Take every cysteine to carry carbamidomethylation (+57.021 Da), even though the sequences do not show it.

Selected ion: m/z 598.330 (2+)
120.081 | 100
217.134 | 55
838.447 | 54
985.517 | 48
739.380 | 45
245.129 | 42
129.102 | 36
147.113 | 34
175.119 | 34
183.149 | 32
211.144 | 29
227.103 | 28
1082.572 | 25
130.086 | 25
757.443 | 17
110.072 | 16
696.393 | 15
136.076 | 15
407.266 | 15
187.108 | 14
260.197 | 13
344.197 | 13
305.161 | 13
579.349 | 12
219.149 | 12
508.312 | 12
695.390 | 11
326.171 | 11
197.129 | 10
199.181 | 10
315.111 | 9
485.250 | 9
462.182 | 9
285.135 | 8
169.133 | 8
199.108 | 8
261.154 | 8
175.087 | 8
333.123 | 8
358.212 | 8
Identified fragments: 120.081 Imm-F, 129.102 y1-H2O, 130.086 y1-NH3, 147.113 y1, 183.149 a2, 211.144 b2, 217.134 int(PF-CO), 245.129 int(PF), 260.197 y2, 315.111 int(CAT-H2O), 333.123 int(CAT), 344.197 int(PFV), 358.212 b3, 407.266 y3, 508.312 y4, 579.349 y5, 739.380 y6, 838.447 y7, 985.517 y8, 1082.572 y9
Leading candidate: LPFVCATFLK
Estimated confidence: 0.99
Modifications: only the fixed ones | Formula: C58H90N12O13S | Calculated monoisotopic mass: 1194.6471 Da | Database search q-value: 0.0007 | Neutral mass: 1194.645 Da

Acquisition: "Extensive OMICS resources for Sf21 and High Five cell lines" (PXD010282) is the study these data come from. Organisms in this study: Spodoptera frugiperda and Trichoplusia ni. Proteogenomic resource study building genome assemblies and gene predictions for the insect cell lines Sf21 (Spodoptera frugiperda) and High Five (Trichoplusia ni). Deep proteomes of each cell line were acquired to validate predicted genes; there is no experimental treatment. Sample details: strain: Sf21; material: cells; extract: tryptic peptides, high pH reversed-phase prefractionated; method: MaxQuant Andromeda peak list, HCD FTMS. Protease: trypsin. Peaks come from MaxQuant's processed lists, in which most multiply charged fragments are given as 1+.